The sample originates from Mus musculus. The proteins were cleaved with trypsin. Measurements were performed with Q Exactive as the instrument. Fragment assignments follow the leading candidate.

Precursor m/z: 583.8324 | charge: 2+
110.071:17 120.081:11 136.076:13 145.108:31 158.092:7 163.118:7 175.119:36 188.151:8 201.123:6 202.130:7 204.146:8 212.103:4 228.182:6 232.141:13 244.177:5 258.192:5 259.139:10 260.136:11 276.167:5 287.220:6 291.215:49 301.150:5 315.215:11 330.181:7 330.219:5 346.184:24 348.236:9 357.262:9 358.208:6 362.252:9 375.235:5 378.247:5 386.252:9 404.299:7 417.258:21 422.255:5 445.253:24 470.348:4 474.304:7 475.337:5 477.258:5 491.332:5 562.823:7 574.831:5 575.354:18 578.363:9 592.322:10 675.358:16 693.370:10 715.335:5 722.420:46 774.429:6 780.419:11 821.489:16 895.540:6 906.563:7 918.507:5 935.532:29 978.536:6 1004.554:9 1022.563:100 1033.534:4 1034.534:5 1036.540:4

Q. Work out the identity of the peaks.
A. [(175.119, "y1 +R"), (276.167, "y2 +T"), (375.235, "y3 +V"), (474.304, "y4 +V"), (575.354, "y5 +T"), (722.420, "y6 +F"), (821.489, "y7 +V"), (935.532, "y8 +N"), (232.141, "b1 +[+144.1021]-S"), (346.184, "b2 +N"), (445.253, "b3 +V"), (592.322, "b4 +F"), (693.370, "b5 +T"), (158.092, "y1-NH3"), (259.139, "y2-NH3"), (358.208, "y3-NH3"), (918.507, "y8-NH3"), (675.358, "b5-H2O"), (774.429, "b6-H2O"), (204.146, "a1"), (417.258, "a3"), (574.831, "p-H2O 2+"), (201.123, "int TV"), (120.081, "imm(F)"), (145.108, "tag ion")]

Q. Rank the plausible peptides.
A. [+144.1021]-SNVFTVVTR
Estimated probability: 90%

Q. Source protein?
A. Filamin-B (Flnb, Q80X90), residues 1346 to 1354.

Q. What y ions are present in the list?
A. y1, y2, y3, y4, y5, y6, y7 and y8.

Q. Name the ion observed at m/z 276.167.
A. The peak at m/z 276.167 is assigned to y2, which represents the last 2 residues (TR), charge 1+.

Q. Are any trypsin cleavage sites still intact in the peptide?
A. Count: 0.